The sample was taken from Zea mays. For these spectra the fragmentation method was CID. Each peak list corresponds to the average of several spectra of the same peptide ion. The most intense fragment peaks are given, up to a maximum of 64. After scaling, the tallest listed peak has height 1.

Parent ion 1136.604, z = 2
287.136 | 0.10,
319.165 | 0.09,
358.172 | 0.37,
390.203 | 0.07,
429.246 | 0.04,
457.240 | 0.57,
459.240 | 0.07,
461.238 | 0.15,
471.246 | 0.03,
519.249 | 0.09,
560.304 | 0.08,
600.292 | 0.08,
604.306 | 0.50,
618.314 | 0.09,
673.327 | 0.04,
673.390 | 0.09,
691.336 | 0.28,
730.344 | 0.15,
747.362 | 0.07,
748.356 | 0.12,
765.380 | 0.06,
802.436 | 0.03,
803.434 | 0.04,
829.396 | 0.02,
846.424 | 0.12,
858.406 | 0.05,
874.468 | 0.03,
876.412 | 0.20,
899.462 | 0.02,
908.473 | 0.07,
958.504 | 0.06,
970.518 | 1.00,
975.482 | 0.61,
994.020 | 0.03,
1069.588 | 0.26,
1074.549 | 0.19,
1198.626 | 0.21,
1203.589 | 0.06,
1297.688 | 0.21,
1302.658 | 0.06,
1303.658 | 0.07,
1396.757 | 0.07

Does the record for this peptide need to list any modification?
Yes, list acetylation on the N-terminus.

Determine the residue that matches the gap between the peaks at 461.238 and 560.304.
The residue mass of valine (V) is 99.068, which matches the gap of 99.066.

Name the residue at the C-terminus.
Arginine, R.

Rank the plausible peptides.
[+42.0106]-MLAVFSGQVVEVPAELVAAGSR [99%]

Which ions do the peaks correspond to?
287.136  b2
319.165  y3
358.172  b3
390.203  y4
429.246  a4
457.240  b4
461.238  y5
560.304  y6
604.306  b5
673.327  b6-H2O
673.390  y7
691.336  b6
730.344  b7-H2O
748.356  b7
802.436  y8
858.406  b8-H2O
876.412  b8
899.462  y18-H2O(2+)
908.473  y18(2+)
970.518  y10
975.482  b9
1069.588  y11
1074.549  b10
1198.626  y12
1203.589  b11
1297.688  y13
1302.658  b12
1303.658  b12 iso1
1396.757  y14

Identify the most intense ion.
It is y10 at m/z 970.518: the last 10 residues (PAELVAAGSR), charge 1+.